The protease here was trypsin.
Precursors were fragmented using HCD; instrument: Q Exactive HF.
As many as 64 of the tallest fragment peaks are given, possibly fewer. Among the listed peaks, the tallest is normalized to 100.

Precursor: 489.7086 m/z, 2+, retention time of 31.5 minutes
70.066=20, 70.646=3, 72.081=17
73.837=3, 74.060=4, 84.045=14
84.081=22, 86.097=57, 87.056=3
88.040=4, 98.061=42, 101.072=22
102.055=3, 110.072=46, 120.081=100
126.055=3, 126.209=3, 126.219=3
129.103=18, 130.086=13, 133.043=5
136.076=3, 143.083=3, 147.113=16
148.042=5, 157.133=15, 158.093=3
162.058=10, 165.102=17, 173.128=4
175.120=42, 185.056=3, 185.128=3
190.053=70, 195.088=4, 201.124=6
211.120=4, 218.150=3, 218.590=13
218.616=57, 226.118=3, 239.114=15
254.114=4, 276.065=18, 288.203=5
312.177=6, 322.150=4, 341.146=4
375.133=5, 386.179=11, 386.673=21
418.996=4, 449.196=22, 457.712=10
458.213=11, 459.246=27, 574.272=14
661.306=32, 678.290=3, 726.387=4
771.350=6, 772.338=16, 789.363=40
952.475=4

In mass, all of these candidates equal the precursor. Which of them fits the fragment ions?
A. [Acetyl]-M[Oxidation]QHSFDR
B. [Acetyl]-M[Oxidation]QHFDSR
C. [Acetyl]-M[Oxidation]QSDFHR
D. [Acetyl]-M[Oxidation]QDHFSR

C. Matches among the b and y ions: 4 for A, 4 for B, 7 for C and 4 for D.

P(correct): 99%
Fragment matches:
| m/z | ion |
|---|---|
| 84.045 | Imm-Q-NH3 |
| 88.040 | Imm-D |
| 101.072 | Imm-Q |
| 110.072 | Imm-H |
| 120.081 | Imm-F |
| 158.093 | y1-NH3 |
| 162.058 | a1 |
| 175.120 | y1 |
| 190.053 | b1 |
| 254.114 | b2-CH4SO |
| 312.177 | y2 |
| 322.150 | y5-H2O(2+) |
| 341.146 | b3-CH4SO |
| 386.179 | y6-H2O(2+) |
| 386.673 | y6-NH3(2+) |
| 457.712 | precursor-CH4SO(2+) |
| 458.213 | precursor-CH4SO(2+) M+1 |
| 459.246 | y3 |
| 574.272 | y4 |
| 661.306 | y5 |
| 771.350 | y6-H2O |
| 772.338 | y6-NH3 |
| 789.363 | y6 |